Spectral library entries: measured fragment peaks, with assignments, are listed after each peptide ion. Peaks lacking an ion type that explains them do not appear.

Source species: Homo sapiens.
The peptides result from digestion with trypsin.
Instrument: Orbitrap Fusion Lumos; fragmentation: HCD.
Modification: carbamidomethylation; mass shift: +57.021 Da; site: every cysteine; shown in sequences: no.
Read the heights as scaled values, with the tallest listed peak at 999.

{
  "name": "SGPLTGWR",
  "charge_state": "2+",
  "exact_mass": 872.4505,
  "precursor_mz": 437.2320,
  "peak_list": [[729.403, 166, "y6"], [632.350, 471, "y5"], [614.342, 72, "y5-H2O"], [519.266, 999, "y4"], [418.218, 354, "y3"], [365.204, 620, "y6++"], [356.199, 192, "y6-H2O++"], [242.113, 169, "b3"], [175.119, 389, "y1"], [159.090, 114, "W immonium"], [145.061, 98, "b2"]]
}
Conf.: almost certain

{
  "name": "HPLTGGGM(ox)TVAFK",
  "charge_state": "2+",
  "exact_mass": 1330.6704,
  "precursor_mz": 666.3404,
  "peak_list": [[1194.603, 158, "y12"], [1130.615, 89, "y12-CH4SO"], [1097.565, 252, "y11"], [1038.499, 61, "b11"], [1033.560, 162, "y11-CH4SO"], [1020.486, 74, "b11-H2O"], [984.477, 257, "y10"], [920.477, 157, "y10-CH4SO"], [883.429, 133, "y9"], [657.337, 999, "parent-H2O++"], [634.341, 298, "parent-CH4SO++"], [597.813, 252, "y12++"], [589.305, 109, "y12-NH3++"], [475.232, 81, "b10-H2O++"], [449.253, 54, "b4"], [431.240, 46, "b4-H2O"], [425.690, 82, "b9-H2O++"], [365.217, 157, "y3"], [348.202, 43, "b3"], [330.192, 217, "b3-H2O"], [294.181, 232, "y2"], [235.118, 674, "b2"], [211.143, 104, "internal PL"], [183.148, 187, "internal PL-CO"], [147.111, 172, "y1"], [130.085, 94, "y1-NH3"], [129.102, 232, "y1-H2O"], [120.080, 127, "F immonium"]]
}
Conf.: almost certain